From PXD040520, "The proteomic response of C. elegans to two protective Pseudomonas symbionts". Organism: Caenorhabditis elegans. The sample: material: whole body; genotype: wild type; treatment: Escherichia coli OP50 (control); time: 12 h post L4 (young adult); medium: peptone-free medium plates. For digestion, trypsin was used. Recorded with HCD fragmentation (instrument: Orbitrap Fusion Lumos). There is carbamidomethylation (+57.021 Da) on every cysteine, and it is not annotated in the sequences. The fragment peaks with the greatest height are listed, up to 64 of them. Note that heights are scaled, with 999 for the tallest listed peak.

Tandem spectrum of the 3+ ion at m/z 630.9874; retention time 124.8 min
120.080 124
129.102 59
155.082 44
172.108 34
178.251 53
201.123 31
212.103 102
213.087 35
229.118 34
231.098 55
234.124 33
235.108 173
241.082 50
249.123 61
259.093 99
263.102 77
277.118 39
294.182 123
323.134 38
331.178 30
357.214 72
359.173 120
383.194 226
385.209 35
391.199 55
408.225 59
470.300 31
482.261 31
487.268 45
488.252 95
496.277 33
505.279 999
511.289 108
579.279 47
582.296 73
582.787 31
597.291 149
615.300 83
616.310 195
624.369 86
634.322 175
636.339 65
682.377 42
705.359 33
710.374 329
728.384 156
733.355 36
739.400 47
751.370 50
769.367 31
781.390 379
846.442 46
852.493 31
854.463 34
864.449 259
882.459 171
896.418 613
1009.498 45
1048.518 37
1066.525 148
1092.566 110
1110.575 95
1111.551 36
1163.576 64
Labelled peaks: [(120.080, "imm(F)"), (129.102, "y1-H2O"), (155.082, "internal PG"), (201.123, "internal DL-CO"), (212.103, "internal PN"), (229.118, "internal DL"), (231.098, "a2"), (235.108, "internal DF-CO"), (241.082, "b2-H2O"), (249.123, "internal FE-CO"), (259.093, "b2"), (263.102, "internal DF"), (277.118, "internal FE"), (294.182, "y2"), (357.214, "internal IKD"), (359.173, "internal PNF"), (383.194, "internal DLPG"), (391.199, "y6(2+)"), (408.225, "y3"), (470.300, "internal IKDL"), (482.261, "b4-H2O"), (487.268, "y4-H2O"), (488.252, "y4-NH3"), (505.279, "y4"), (582.296, "y10(2+)"), (597.291, "b5-H2O"), (615.300, "b5"), (616.310, "y5-H2O"), (634.322, "y5"), (710.374, "b6-H2O"), (728.384, "b6"), (781.390, "y6"), (854.463, "a8"), (864.449, "b8-H2O"), (882.459, "b8"), (896.418, "y7"), (1009.498, "y8"), (1048.518, "y9-H2O"), (1066.525, "y9"), (1092.566, "b10-H2O"), (1110.575, "b10"), (1163.576, "y10")]
Match: EEIKDLPGLDFEPNFK - very high, 99%
Theoretical neutral mass: 1889.9411 Da; Intensity explained: 86%; Bond coverage: 11 of 15; Protein match: Serine carboxypeptidase ctsa-1.1 (ctsa-1.1, P52717); Position in protein: 17-32; Order not fixed by the main ion series: I3-D5, F15-K16